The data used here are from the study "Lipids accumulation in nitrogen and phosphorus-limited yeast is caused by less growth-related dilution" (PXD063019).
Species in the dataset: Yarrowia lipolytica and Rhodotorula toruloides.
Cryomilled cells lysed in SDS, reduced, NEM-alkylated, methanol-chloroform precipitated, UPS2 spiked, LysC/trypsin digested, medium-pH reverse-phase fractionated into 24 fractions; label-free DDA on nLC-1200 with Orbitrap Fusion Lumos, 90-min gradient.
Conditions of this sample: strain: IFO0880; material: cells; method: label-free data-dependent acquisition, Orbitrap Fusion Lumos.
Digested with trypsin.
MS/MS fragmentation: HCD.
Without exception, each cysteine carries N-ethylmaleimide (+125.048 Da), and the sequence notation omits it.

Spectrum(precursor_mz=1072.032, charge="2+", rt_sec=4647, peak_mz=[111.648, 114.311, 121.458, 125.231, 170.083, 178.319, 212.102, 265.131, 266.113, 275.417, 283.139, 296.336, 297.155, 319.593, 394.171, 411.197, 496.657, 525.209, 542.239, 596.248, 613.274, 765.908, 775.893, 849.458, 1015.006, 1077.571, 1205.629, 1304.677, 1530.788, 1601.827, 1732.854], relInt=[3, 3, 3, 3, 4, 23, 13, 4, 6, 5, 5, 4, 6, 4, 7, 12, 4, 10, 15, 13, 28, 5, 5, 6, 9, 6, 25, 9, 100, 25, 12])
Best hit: NPAQMAPEVGAEVSLFGGNVR
Estimated confidence: 99%
Mods: none; Elemental formula: C92H147N27O30S; Calculated mass: 2142.0528 Da; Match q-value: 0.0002; Neutral mass: 2142.049 Da; Stretches of unproven order: P7-E8, G10-A11, E12-V13, S14-R21
Interpreted peaks:
ion	m/z
y_15	1530.788
b_6	613.274
y_16	1601.827
y_12	1205.629
b_5	542.239
b_2	212.102
b_6-NH3	596.248
y_17	1732.854
b_4	411.197
b_5-NH3	525.209
y_13	1304.677
y_20^2	1015.006
b_4-NH3	394.171
int(PAQ)	297.155
b_3-NH3	266.113
y_10	1077.571
y_8	849.458
y_15^2	765.908
b_3	283.139
b_3-H2O	265.131